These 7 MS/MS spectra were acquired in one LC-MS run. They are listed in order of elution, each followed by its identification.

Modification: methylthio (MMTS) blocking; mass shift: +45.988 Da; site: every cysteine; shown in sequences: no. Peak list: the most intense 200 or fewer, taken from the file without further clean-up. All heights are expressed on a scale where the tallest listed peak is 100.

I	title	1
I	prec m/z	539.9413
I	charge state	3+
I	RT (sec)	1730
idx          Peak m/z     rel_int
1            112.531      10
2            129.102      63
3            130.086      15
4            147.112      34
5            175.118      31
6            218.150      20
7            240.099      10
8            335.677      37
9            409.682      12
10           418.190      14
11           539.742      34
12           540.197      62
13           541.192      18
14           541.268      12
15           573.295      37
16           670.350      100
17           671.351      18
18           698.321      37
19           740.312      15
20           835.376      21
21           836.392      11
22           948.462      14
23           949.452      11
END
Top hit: NQSRPDHLPPSQGGK
Posterior probability: 90%
Modifications: none
Precursor error: +0.1 ppm
Cleavages seen: 5 of 14
Observed mass: 1616.802 Da
Order taken from the database: N1-D6, P10-G14
Assignments: {"670.350": "y7", "129.102": "y1-H2O", "698.321": "b6", "335.677": "y7^2+", "573.295": "y6", "147.112": "y1", "835.376": "b7", "671.351": "y7 M+1", "130.086": "y1-NH3", "948.462": "b8", "418.190": "b7^2+", "409.682": "b7-NH3^2+"}

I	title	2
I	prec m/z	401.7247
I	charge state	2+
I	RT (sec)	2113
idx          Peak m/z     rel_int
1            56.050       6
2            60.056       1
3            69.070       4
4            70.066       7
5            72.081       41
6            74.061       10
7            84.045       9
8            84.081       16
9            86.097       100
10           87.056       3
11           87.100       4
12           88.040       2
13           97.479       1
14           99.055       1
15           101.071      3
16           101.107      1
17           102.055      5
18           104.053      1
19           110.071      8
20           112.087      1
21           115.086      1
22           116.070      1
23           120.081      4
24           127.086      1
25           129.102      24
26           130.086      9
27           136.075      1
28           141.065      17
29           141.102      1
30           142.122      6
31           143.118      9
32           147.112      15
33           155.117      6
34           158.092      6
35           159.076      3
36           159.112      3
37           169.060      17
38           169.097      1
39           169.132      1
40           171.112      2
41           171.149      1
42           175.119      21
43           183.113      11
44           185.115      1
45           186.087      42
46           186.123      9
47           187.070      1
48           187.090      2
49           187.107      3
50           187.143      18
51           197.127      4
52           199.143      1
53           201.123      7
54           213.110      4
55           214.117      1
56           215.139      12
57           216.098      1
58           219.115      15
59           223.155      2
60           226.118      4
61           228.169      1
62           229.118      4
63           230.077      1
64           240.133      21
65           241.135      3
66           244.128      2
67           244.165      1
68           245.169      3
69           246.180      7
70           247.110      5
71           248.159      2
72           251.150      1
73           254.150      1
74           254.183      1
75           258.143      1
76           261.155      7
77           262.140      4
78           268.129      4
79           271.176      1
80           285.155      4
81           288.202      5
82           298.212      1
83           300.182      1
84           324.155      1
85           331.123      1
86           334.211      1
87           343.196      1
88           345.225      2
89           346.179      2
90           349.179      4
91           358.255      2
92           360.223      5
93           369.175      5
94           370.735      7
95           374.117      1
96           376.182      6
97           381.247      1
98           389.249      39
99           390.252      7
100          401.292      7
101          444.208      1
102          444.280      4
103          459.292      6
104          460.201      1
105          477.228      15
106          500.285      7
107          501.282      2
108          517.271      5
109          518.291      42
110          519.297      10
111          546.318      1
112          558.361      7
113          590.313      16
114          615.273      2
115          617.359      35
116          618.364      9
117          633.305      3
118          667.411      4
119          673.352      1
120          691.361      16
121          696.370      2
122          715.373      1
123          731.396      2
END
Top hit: ANVETIR
Posterior probability: 99%
Modifications: none
Precursor error: +0.5 ppm
Cleavages seen: 6 of 6
Observed mass: 801.435 Da
Order taken from the database: none
Assignments: {"86.097": "imm(L/I)", "186.087": "b2", "518.291": "y4", "72.081": "imm(V)", "389.249": "y3", "617.359": "y5", "175.119": "y1", "187.143": "TI-CO internal", "169.060": "b2-NH3", "215.139": "TI internal", "519.297": "y4 M+1", "74.061": "imm(T)", "84.045": "imm(E-H2O)", "618.364": "y5 M+1", "186.123": "NV-CO internal", "390.252": "y3 M+1", "201.123": "VE-CO internal", "500.285": "y4-H2O", "158.092": "a2", "102.055": "imm(E)", "288.202": "y2", "229.118": "VE internal", "268.129": "b3-NH3", "197.127": "TI-H2O internal", "285.155": "b3", "87.100": "imm(L/I) M+1", "87.056": "imm(N)", "187.090": "b2 M+1", "731.396": "y6", "444.208": "NVET internal", "271.176": "y2-NH3", "300.182": "y5-H2O^2+", "214.117": "NV internal", "112.087": "imm(R-NH3)"}

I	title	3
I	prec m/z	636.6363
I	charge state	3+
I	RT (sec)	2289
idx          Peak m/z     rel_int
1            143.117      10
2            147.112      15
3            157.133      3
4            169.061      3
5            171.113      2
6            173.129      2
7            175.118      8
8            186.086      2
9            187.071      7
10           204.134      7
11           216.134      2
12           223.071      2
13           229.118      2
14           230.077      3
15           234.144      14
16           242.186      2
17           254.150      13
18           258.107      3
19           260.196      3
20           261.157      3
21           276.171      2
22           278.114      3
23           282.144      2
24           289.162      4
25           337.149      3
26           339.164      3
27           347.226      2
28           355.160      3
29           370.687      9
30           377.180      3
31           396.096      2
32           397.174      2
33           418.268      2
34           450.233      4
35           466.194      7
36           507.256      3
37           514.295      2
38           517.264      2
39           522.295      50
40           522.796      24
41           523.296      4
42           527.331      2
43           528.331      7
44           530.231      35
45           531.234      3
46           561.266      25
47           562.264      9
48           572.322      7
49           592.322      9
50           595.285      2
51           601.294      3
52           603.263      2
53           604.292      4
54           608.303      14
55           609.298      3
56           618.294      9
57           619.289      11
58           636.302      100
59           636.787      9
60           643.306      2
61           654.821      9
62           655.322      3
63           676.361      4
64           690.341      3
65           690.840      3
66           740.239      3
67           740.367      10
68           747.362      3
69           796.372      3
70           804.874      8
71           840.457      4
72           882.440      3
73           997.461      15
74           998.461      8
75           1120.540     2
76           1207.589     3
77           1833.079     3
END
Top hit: EGIDNATSSNDKNNTLSK
Posterior probability: 99%
Modifications: none
Precursor error: +0.1 ppm
Cleavages seen: 11 of 17
Observed mass: 1906.887 Da
Order taken from the database: E1-G2, N10-K12, N13-T15
Assignments: {"147.112": "y1", "234.144": "y2", "654.821": "y12^2+", "804.874": "y15^2+", "187.071": "b2", "604.292": "y11^2+", "676.361": "y6", "169.061": "b2-H2O", "747.362": "y14^2+", "655.322": "y12^2+ M+1", "690.341": "y13^2+", "690.840": "y13^2+ M+1", "1207.589": "y11", "397.174": "b4-H2O", "216.134": "y2-H2O", "282.144": "b3-H2O", "595.285": "y11-H2O^2+", "347.226": "y3", "517.264": "y9^2+"}

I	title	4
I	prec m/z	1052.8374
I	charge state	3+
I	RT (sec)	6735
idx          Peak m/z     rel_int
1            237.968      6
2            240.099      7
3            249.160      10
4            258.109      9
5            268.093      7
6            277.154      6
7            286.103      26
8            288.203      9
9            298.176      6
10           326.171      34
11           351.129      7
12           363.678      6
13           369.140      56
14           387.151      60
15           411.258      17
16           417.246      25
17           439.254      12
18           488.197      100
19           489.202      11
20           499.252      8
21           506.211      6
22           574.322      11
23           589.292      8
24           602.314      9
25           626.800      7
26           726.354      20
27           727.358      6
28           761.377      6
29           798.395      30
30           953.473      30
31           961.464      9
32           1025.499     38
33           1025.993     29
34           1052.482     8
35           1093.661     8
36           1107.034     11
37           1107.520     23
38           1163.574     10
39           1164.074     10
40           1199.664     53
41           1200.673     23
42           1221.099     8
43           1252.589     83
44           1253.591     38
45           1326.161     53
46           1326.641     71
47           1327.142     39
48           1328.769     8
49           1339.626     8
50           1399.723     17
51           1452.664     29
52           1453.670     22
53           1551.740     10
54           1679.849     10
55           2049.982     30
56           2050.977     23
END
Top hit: (ac)-SSSTTPDLLYPSADKVAEPSDNIHGDELR
Posterior probability: 90%
Modifications: acetylation on the N-terminus
Precursor error: +0.3 ppm
Cleavages seen: 13 of 28
Observed mass: 3155.490 Da
Order taken from the database: S1-T5, P6-L8, P11-D14, A17-E18, P19-D21, N22-I23, G25-D26, L28-R29
Assignments: {"488.197": "b5-H2O", "1252.589": "y11", "387.151": "b4-H2O", "1326.161": "y24^2+", "1253.591": "y11 M+1", "1025.499": "y19^2+", "326.171": "PDL internal", "2049.982": "y19", "953.473": "y8", "1025.993": "y19^2+ M+1", "1452.664": "y13", "286.103": "b3-H2O", "417.246": "y3", "2050.977": "y19 M+1", "1107.520": "b10", "1453.670": "y13 M+1", "726.354": "y6", "439.254": "PDLL internal", "1107.034": "y20^2+", "489.202": "b5-H2O M+1", "1163.574": "y21^2+", "1679.849": "y15", "249.160": "LY-CO internal", "1551.740": "y14", "1164.074": "y21^2+ M+1", "602.314": "PDLLY internal", "288.203": "y2", "499.252": "PSADK internal", "589.292": "y5", "626.800": "y11^2+", "727.358": "y6 M+1", "277.154": "LY internal", "506.211": "b5", "363.678": "y6^2+"}

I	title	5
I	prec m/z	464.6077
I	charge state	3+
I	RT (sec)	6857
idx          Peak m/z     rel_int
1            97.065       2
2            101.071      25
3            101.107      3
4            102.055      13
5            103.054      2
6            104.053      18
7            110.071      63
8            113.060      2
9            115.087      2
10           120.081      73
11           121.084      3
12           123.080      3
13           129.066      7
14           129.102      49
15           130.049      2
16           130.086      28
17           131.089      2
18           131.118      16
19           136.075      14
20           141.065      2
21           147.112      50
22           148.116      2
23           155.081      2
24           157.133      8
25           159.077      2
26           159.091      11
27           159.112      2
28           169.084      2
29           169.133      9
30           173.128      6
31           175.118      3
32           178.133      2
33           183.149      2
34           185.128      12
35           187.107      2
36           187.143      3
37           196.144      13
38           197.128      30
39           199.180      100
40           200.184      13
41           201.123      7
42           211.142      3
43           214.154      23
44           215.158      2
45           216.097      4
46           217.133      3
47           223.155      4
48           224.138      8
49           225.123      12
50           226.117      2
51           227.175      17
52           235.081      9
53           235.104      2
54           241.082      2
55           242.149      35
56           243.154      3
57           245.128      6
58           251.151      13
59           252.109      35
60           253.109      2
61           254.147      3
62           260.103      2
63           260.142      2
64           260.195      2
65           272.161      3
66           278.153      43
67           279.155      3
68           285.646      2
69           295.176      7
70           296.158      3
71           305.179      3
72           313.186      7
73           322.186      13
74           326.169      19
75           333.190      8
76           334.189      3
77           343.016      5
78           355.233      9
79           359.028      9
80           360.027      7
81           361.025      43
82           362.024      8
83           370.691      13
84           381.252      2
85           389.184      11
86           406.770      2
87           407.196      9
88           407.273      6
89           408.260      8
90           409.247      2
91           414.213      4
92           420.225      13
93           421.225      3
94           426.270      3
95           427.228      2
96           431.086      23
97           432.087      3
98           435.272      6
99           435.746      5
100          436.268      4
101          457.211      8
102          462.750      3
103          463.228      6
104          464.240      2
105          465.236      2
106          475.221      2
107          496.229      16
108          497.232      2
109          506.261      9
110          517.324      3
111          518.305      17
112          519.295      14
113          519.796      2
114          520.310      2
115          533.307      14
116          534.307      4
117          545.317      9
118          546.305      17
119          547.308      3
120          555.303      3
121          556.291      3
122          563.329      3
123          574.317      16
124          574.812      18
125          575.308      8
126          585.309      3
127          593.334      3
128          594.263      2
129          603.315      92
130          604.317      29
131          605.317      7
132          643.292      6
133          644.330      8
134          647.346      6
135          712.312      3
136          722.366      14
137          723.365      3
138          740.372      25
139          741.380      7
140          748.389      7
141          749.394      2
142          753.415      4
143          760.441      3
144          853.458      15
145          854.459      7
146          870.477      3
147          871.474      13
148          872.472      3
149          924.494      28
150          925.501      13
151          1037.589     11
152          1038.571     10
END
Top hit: LLQLALHPVEMK
Posterior probability: 99%
Modifications: none
Precursor error: +0.5 ppm
Cleavages seen: 10 of 11
Observed mass: 1390.801 Da
Order taken from the database: none
Assignments: {"199.180": "a2", "603.315": "y5", "110.071": "imm(H)", "147.112": "y1", "129.102": "y1-H2O", "278.153": "y2", "242.149": "LQ internal", "197.128": "PV internal", "604.317": "y5 M+1", "924.494": "y8", "130.086": "y1-NH3", "740.372": "y6", "101.071": "imm(Q)", "214.154": "LQ-CO internal", "326.169": "PVE internal", "104.053": "imm(M)", "574.812": "y10-NH3^2+", "227.175": "b2", "574.317": "y10-H2O^2+", "853.458": "y7", "519.295": "y9^2+", "722.366": "y6-H2O", "102.055": "imm(E)", "322.186": "ALH internal", "251.151": "LH internal", "200.184": "a2 M+1", "370.691": "y6^2+", "925.501": "y8 M+1", "185.128": "LA internal", "389.184": "y3-H2O", "407.196": "y3", "355.233": "b3", "506.261": "y4", "169.133": "PV-CO internal", "157.133": "LA-CO internal", "457.211": "PVEM internal", "313.186": "QLA internal", "741.380": "y6 M+1", "605.317": "y5 M+2", "854.459": "y7 M+1", "435.272": "LALH internal", "463.228": "HPVE internal", "223.155": "LH-CO internal", "426.270": "LQLA internal", "279.155": "y2 M+1", "723.365": "y6-H2O M+1", "462.750": "y8^2+", "243.154": "LQ internal M+1", "101.107": "imm(K)", "334.189": "HPV internal", "585.309": "y5-H2O", "260.142": "y2-H2O", "519.796": "y9^2+ M+1", "215.158": "LQ-CO internal M+1", "427.228": "y7^2+", "131.089": "y1-NH3 M+1", "148.116": "y1 M+1"}

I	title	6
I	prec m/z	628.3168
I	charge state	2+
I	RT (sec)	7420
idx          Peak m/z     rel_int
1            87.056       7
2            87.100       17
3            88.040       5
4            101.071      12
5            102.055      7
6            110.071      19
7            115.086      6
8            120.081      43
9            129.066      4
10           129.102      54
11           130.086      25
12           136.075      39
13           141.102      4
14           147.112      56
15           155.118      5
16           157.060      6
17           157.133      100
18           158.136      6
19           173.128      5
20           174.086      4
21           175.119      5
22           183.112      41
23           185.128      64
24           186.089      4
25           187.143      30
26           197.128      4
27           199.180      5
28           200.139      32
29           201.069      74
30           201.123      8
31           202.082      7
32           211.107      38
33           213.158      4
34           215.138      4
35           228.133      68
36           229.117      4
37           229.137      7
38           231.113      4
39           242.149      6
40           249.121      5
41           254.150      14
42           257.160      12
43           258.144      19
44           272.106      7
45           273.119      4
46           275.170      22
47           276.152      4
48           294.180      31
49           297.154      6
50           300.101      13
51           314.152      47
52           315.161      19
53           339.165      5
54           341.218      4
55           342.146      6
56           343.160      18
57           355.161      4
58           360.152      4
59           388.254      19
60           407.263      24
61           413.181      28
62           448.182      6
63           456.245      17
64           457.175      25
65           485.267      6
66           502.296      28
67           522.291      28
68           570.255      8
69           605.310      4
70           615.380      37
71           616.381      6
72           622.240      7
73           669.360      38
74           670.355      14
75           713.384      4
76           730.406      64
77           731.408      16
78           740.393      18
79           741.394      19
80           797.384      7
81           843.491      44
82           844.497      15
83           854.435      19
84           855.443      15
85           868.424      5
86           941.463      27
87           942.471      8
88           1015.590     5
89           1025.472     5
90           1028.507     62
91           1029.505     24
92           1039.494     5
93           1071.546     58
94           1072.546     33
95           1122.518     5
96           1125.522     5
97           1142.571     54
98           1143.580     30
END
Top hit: LNSSNAFDIFK
Posterior probability: 99%
Modifications: none
Precursor error: -4.3 ppm
Cleavages seen: 9 of 10
Observed mass: 1254.619 Da
Order taken from the database: L1-N2
Assignments: {"228.133": "b2", "1028.507": "y9", "147.112": "y1", "129.102": "y1-H2O", "120.081": "imm(F)", "211.107": "b2-NH3", "669.360": "y5", "200.139": "a2", "294.180": "y2", "522.291": "y4", "941.463": "y8", "130.086": "y1-NH3", "407.263": "y3", "1029.505": "y9 M+1", "854.435": "y7", "315.161": "b3", "740.393": "y6", "855.443": "y7 M+1", "570.255": "b6-NH3", "942.471": "y8 M+1", "87.056": "imm(N)", "229.137": "b2 M+1", "297.154": "b3-H2O", "448.182": "NAFD internal", "1125.522": "y10-NH3", "88.040": "imm(D)", "360.152": "SSNA internal", "273.119": "SNA internal"}

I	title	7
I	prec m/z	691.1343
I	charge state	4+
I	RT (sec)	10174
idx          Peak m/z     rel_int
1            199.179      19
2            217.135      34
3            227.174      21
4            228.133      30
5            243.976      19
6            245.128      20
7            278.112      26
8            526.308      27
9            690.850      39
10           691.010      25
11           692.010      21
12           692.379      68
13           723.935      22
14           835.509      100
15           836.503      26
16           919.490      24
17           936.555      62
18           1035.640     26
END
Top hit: LMYNVSPFTYVVQALVTPLVHNKK
Posterior probability: 90%
Modifications: none
Precursor error: +1.6 ppm
Cleavages seen: 6 of 23
Observed mass: 2760.508 Da
Order taken from the database: L1-M2, Y3-V11, V12-L15, P18-V20, H21-K24
Assignments: {"835.509": "y7", "936.555": "y8", "217.135": "a2", "228.133": "VQ internal", "526.308": "y4", "1035.640": "y9", "278.112": "YN internal", "723.935": "y13^2+", "245.128": "b2"}

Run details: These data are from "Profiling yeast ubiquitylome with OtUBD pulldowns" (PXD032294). organism=Saccharomyces cerevisiae. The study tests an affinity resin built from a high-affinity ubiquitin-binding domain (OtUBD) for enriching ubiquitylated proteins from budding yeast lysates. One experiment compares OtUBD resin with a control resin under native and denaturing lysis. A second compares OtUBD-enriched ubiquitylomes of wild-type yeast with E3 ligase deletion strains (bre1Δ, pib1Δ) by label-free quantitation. The sample: material: whole cell lysate, affinity pulldown eluate; medium: YPD; time: mid-exponential phase. The proteins were cleaved with trypsin. For these measurements the instrument was Q Exactive.